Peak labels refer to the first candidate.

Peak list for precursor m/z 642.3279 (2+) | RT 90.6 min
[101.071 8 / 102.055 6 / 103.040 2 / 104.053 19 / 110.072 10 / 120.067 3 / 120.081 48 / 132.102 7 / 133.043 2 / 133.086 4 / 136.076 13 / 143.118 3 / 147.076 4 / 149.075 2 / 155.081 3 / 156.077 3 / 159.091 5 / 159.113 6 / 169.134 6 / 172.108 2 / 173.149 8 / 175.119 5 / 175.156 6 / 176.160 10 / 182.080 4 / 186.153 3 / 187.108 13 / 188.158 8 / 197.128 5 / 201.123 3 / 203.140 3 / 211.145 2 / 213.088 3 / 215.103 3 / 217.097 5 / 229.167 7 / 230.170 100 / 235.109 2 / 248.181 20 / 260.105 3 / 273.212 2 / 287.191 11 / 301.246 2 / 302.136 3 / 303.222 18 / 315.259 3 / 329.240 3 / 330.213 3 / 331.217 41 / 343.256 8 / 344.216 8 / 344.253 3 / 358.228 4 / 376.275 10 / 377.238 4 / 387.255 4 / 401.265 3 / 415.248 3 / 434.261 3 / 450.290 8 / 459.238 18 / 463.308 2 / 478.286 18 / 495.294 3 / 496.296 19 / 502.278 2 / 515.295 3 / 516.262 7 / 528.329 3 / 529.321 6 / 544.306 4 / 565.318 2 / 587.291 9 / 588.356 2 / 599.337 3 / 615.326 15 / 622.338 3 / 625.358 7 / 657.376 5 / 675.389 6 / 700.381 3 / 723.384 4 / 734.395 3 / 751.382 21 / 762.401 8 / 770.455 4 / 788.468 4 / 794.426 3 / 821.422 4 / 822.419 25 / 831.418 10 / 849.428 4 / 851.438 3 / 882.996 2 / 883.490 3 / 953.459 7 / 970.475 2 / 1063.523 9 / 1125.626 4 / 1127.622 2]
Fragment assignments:
y1 +L: 132.102
y2 +A: 203.140
b1 +[TMT6plex]-F: 377.238
b3 +ST: 565.318
b4 +G: 622.338
b5 +E: 751.382
b6 +A: 822.419
b7 +M: 953.459
a5: 723.384
a6: 794.426
Q immonium: 101.071
E immonium: 102.055
M immonium: 104.053
F immonium: 120.081
intact tag: 230.170
Ranked matches:
1. [TMT6plex]-FSTGEAMQAL	85%
Modifications: a TMT 6/10/11-plex tag on the N-terminus | Theoretical neutral mass: 1282.6430 Da | Share of listed intensity explained: 33% | Bond coverage: 8 of 9 | From protein: Transcobalamin 1 (TCN1, A0A9L0T6I6) | Location: 246-255 | Precursor neutral mass: 1282.641 Da | Termini: one end was not made by the enzyme | Residues the ladder does not order: S2-T3

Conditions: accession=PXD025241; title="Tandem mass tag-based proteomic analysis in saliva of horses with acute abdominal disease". The sample originates from Equus caballus. The digestion used trypsin. Instrument = Q Exactive Plus.